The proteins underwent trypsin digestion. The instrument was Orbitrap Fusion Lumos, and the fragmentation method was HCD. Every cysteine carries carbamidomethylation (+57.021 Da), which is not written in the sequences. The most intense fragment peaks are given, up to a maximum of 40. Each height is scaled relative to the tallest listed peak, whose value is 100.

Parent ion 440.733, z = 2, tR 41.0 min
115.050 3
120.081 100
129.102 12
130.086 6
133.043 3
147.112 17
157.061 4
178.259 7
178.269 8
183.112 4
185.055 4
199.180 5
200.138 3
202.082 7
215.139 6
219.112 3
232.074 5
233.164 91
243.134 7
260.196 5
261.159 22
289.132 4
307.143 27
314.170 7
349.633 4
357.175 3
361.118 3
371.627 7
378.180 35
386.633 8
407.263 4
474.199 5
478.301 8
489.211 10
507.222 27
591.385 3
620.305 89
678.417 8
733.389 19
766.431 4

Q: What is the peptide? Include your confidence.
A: FLLEACK
Conf.: confident, 98%

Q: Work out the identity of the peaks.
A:
ion	m/z
y1	147.112
y2	307.143
y3	378.180
y4	507.222
y5	620.305
y6	733.389
b2	261.159
y1-H2O	129.102
y1-NH3	130.086
y2-H2O	289.132
y4-H2O	489.211
a2	233.164
LE-CO internal	215.139
AC internal	232.074
LE internal	243.134
LEA internal	314.170
EAC internal	361.118
LEAC internal	474.199
Imm-F	120.081
Imm-C(cam)	133.043
Probably co-isolated: SNSLAFIK [z=2] - b2 202.082, y2 260.196, y3 407.263, y4 478.301, y5 591.385, y6 678.417